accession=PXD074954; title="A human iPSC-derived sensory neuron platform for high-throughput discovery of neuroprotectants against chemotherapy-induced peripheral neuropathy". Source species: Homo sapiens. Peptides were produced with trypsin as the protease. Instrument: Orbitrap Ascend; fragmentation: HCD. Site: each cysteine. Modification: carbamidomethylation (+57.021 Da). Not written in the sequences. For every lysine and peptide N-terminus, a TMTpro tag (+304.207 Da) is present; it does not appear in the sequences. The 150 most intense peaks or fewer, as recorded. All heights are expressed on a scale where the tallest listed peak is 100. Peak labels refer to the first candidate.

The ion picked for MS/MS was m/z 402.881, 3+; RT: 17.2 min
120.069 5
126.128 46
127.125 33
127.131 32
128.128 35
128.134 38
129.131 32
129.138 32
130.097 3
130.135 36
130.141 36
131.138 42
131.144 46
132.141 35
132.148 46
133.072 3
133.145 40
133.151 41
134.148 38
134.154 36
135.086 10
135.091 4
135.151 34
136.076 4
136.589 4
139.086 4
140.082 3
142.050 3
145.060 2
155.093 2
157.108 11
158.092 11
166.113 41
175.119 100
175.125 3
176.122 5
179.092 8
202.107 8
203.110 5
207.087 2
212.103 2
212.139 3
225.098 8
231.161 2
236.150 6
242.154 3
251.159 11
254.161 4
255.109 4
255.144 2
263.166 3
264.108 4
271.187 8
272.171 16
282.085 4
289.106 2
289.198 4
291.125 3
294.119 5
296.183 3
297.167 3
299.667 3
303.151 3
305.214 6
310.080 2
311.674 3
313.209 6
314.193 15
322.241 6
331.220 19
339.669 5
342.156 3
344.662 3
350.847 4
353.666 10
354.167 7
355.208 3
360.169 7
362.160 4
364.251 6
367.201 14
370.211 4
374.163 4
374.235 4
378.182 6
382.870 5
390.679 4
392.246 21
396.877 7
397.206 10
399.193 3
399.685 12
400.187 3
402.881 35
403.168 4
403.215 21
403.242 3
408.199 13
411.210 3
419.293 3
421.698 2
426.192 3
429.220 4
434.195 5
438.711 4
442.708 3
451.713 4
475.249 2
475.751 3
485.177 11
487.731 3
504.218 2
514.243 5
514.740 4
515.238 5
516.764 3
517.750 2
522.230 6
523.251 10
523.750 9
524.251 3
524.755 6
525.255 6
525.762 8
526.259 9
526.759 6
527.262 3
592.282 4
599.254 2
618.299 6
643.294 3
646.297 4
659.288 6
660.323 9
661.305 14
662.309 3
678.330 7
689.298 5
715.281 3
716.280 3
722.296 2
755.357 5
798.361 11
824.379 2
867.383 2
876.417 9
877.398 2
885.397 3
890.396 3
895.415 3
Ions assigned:
175.12	y1
131.14	reporter ion
132.15	reporter ion
126.13	reporter ion
131.14	reporter ion
133.15	reporter ion
166.11	y2²⁺
133.15	reporter ion
128.13	reporter ion
134.15	reporter ion
130.14	reporter ion
134.15	reporter ion
130.14	reporter ion
128.13	reporter ion
402.88	p³⁺
132.14	reporter ion
135.15	reporter ion
127.13	reporter ion
129.14	reporter ion
127.13	reporter ion
129.13	reporter ion
403.22	p³⁺ iso1
392.25	b1
331.22	y2
314.19	y2-NH3
661.31	y5-NH3
408.20	y6²⁺
399.69	y6-NH3²⁺
485.18	int(HS(-h2o)YD)
158.09	y1-NH3
157.11	y1-H2O
798.36	y6-NH3
397.21	p-NH3³⁺
660.32	y5-H2O
876.42	b5
179.09	int(HS(-h2o)-CO)
678.33	y5
396.88	p-H2O³⁺
313.21	y2-H2O
364.25	a1
305.21	cleaved tag
176.12	y1 iso1
339.67	y5²⁺
136.08	imm(Y)
592.28	y4-NH3
429.22	y3-NH3
438.71	b5²⁺
299.67	b3²⁺
400.19	y6-NH3²⁺ iso1
399.19	y6-H2O²⁺
662.31	y5-NH3 iso1
516.76	b6²⁺
207.09	int(HS(-h2o))
504.22	int(S(-h2o)YDR)
Best hit: SHS(-h2o)YDRR (0.90)
Calculated monoisotopic mass: 1205.6226 Da | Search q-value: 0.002 | Neutral mass: 1205.621 Da | Residues whose order the peaks leave open: Y4-D5